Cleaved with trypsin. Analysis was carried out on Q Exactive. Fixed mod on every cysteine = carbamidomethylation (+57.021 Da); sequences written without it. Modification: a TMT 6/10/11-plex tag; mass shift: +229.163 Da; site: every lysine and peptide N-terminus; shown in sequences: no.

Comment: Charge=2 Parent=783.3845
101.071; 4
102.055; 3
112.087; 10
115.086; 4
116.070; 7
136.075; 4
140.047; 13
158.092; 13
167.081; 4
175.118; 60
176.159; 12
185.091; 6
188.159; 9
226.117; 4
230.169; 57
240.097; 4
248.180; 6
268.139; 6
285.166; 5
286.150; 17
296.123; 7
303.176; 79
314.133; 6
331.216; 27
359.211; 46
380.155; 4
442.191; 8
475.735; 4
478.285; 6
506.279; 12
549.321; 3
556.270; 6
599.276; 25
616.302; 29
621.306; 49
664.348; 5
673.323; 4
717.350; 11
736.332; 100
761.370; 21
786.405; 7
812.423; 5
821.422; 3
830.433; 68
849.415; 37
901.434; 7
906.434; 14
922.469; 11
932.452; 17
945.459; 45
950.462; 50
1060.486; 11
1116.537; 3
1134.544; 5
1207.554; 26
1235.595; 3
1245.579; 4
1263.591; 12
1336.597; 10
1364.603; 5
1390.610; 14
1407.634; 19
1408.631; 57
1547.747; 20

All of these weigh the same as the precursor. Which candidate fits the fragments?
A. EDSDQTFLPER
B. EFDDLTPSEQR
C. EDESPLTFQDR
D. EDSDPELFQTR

B, i.e. EFDDLTPSEQR. Tally of matched b and y ions: 3 for A, 16 for B, 3 for C and 3 for D.

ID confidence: 99%
Peaks accounted for:
101.07  imm(Q)
102.06  imm(E)
112.09  imm(R-NH3)
158.09  y1-NH3
167.08  int PS-H2O
175.12  y1
185.09  int PS
230.17  intact tag
285.17  y2-H2O
286.15  y2-NH3
296.12  int PSE-H2O
303.18  y2
314.13  int PSE
331.22  a1
359.21  b1
442.19  int PSEQ
478.29  a2
506.28  b2
599.28  y5-NH3
616.30  y5
621.31  b3
717.35  y6
736.33  b4
812.42  y7-H2O
821.42  a5
830.43  y7
849.42  b5
922.47  a6
932.45  b6-H2O
945.46  y8
950.46  b6
1060.49  y9
1116.54  b8-H2O
1134.54  b8
1207.55  y10
1235.60  a9
1245.58  b9-H2O
1263.59  b9